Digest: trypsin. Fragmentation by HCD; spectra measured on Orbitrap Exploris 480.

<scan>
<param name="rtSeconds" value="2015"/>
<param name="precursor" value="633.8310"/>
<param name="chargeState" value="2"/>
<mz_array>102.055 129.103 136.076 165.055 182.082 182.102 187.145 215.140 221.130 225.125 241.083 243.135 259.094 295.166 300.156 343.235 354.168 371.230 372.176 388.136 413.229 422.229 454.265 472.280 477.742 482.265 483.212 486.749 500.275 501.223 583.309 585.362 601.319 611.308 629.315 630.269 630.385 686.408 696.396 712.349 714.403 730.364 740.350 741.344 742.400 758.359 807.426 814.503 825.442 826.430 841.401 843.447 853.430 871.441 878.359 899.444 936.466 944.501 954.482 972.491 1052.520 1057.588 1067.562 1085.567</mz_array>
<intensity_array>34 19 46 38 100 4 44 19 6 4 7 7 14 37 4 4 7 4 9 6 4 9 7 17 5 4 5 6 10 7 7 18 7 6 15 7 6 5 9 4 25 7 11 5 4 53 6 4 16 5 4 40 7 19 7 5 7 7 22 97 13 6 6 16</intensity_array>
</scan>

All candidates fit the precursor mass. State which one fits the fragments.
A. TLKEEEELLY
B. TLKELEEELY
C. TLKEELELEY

B - TLKELEEELY. Looking at matched b and y ions, we get 12 for A, 14 for B and 11 for C.

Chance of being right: 0.99
Fragment annotation:
y1	182.082
y2	295.166
y8	1052.520
y9²⁺	583.309
b2	215.140
b3	343.235
b4	472.280
b5	585.362
b6	714.403
b7	843.447
b7²⁺	422.229
b8	972.491
b8²⁺	486.749
b9	1085.567
b4-H2O	454.265
b6-H2O	696.396
b7-H2O	825.442
b7-NH3	826.430
b8-H2O	954.482
b8-H2O²⁺	477.742
b9-H2O	1067.562
a2	187.145
a6	686.408
a8	944.501
internal EL-H2O	225.125
internal EE-H2O	241.083
internal EL	243.135
internal EE	259.094
internal ELE-H2O	354.168
internal LKE	371.230
internal ELE	372.176
internal EEE	388.136
internal KELE	500.275
internal ELEE	501.223
E immonium	102.055
Y immonium	136.076